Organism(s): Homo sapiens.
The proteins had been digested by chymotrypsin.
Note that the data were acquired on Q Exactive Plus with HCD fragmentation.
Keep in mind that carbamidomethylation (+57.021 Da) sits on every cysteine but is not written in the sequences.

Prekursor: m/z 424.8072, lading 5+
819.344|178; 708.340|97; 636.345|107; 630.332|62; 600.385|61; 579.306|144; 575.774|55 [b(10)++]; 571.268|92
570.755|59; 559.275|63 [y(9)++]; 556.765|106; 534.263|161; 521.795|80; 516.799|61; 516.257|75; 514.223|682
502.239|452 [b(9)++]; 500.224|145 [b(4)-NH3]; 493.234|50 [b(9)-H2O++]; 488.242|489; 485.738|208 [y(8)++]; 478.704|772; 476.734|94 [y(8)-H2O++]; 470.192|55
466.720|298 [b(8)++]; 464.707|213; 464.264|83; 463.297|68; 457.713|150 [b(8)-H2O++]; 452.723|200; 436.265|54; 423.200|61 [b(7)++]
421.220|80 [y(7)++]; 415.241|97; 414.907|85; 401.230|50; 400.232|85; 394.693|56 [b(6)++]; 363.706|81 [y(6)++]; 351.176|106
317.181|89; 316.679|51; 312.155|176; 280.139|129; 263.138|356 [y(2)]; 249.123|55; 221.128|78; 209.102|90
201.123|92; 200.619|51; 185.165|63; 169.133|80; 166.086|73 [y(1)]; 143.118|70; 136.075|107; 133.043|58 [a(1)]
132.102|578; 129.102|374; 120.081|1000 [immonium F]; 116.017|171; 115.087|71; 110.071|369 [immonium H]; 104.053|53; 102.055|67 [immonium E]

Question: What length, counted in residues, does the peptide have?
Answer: It contains 18 residues.

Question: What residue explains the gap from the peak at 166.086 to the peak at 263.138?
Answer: Delta = 97.052; match: proline (P) (residue mass 97.053).

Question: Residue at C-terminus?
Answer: The residue is phenylalanine (F).

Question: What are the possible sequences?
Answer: CRVTRDGSAFEDGLRHPF
Confidence in the match: 99%